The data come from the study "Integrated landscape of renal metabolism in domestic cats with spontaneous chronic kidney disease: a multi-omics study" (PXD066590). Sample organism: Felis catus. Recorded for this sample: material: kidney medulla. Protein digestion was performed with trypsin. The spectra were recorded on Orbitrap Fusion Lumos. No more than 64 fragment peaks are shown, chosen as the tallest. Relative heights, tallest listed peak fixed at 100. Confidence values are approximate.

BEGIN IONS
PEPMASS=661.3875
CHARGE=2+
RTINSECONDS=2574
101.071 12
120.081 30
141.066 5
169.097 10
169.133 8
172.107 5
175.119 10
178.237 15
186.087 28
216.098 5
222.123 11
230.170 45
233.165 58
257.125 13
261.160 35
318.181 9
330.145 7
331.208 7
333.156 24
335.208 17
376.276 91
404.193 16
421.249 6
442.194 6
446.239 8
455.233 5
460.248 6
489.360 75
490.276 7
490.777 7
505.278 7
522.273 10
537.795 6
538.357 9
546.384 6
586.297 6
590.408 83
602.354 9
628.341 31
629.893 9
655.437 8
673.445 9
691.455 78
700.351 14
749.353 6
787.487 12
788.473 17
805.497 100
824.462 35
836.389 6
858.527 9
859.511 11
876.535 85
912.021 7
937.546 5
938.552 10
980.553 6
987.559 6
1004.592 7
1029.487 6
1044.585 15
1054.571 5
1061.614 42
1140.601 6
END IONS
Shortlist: {"IFGQANTTLK[TMT6plex]": "near certain"}
Elemental formula: C57[13C]4H101N14[15N]O17
Calculated mass: 1320.7604 Da
Error: +0.0 ppm
Share of listed intensity explained: 73%
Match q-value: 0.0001
Species: Felis catus
Order not fixed by the main ion series: I1-F2
Assigned peaks: 101.07 is imm(Q), 120.08 is imm(F), 186.09 is internal GQ, 216.10 is internal NT, 230.17 is intact tag, 233.17 is a(2), 257.13 is internal GQA, 261.16 is b(2), 318.18 is b(3), 333.16 is internal FGQ, 376.28 is y(1), 404.19 is internal FGQA, 446.24 is b(4), 489.36 is y(2), 590.41 is y(3), 673.45 is y(4)-H2O, 691.46 is y(4), 787.49 is y(5)-H2O, 788.47 is y(5)-NH3, 805.50 is y(5), 858.53 is y(6)-H2O, 859.51 is y(6)-NH3, 876.54 is y(6), 987.56 is y(7)-NH3, 1004.59 is y(7), 1044.59 is y(8)-NH3, 1061.61 is y(8)